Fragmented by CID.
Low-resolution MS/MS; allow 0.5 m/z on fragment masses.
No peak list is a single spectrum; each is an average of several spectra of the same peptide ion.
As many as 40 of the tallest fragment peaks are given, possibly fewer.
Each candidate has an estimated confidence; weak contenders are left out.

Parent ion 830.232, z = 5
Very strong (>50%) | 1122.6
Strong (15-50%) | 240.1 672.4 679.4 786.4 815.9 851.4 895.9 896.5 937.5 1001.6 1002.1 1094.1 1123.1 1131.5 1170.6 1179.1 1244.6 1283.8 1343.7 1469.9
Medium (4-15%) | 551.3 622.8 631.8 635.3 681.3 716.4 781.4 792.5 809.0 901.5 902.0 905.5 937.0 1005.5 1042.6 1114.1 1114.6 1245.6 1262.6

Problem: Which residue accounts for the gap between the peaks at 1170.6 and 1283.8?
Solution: The two peaks differ by 113.2; this matches leucine or isoleucine (L/I), residue mass 113.1.

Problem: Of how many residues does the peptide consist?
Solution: 41 residues long.

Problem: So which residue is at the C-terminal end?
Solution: That is lysine (K).

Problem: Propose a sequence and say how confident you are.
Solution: EQNGDNLVHAAIVAESAAIGNAEANAFSVLQHLLGAGPHIK - 0.99

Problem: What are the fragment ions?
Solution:
240.1	b2-H2O+
551.3	y5+
631.8	b12++
679.4	y7+
681.3	b13++
781.4	b15++
786.4	y23+++
792.5	y8+
809.0	y15++
895.9	b18++
901.5	y17++
905.5	y9+
937.0	y18++
1001.6	y19++
1042.6	y10+
1094.1	y21++
1122.6	y22++
1131.5	b11-H2O+
1170.6	y11+
1179.1	y23++
1244.6	b12-H2O+
1262.6	b12+
1283.8	y12+
1343.7	b13-H2O+
1469.9	y14+